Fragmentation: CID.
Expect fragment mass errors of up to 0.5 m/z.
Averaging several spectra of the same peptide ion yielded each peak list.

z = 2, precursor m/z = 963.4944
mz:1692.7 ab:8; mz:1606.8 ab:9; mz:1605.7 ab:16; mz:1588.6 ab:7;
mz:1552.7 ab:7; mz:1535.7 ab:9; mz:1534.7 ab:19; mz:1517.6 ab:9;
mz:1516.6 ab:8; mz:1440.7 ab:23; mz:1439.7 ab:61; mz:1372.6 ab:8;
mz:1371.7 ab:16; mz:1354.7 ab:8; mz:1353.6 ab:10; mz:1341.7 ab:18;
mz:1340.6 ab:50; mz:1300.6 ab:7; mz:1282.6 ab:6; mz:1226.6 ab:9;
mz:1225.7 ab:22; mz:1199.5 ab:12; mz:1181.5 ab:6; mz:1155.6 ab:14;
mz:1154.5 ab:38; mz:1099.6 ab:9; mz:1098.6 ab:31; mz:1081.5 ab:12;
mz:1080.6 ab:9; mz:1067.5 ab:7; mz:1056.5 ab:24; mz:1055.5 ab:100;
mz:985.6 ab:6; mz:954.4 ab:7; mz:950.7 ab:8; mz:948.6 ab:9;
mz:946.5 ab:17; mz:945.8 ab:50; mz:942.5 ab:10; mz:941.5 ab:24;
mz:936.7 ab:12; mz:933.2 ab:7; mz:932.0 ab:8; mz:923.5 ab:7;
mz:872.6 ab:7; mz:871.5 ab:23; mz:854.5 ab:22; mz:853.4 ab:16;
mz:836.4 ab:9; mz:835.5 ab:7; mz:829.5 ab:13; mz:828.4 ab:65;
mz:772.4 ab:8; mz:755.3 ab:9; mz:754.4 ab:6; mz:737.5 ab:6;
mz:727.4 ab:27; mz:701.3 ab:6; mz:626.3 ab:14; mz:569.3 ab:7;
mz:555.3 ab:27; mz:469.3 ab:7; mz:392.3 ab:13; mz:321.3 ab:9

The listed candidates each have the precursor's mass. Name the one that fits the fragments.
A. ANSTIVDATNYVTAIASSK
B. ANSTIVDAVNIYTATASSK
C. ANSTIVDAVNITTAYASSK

C

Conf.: confident, 99%
Annotated peaks:
y3: 321.3
y4: 392.3
b5-H2O: 469.3
y5: 555.3
b6-NH3: 569.3
y6: 626.3
b7: 701.3
y7: 727.4
b8-H2O: 754.4
b8-NH3: 755.3
b8: 772.4
y8: 828.4
y8 isotope: 829.5
b9-H2O: 853.4
b9-NH3: 854.5
b9: 871.5
b9 isotope: 872.6
y9-H2O: 923.5
y9: 941.5
y9 isotope: 942.5
precursor-H2O(2+): 954.4
b10: 985.6
y10: 1055.5
y10 isotope: 1056.5
b11-H2O: 1080.6
b11-NH3: 1081.5
b11: 1098.6
b11 isotope: 1099.6
y11: 1154.5
y11 isotope: 1155.6
b12-H2O: 1181.5
b12: 1199.5
y12: 1225.7
y12 isotope: 1226.6
b13-H2O: 1282.6
b13: 1300.6
y13: 1340.6
y13 isotope: 1341.7
b14-H2O: 1353.6
b14: 1371.7
b14 isotope: 1372.6
y14: 1439.7
y14 isotope: 1440.7
b15: 1534.7
b15 isotope: 1535.7
y15: 1552.7
b16: 1605.7
b16 isotope: 1606.8
b17: 1692.7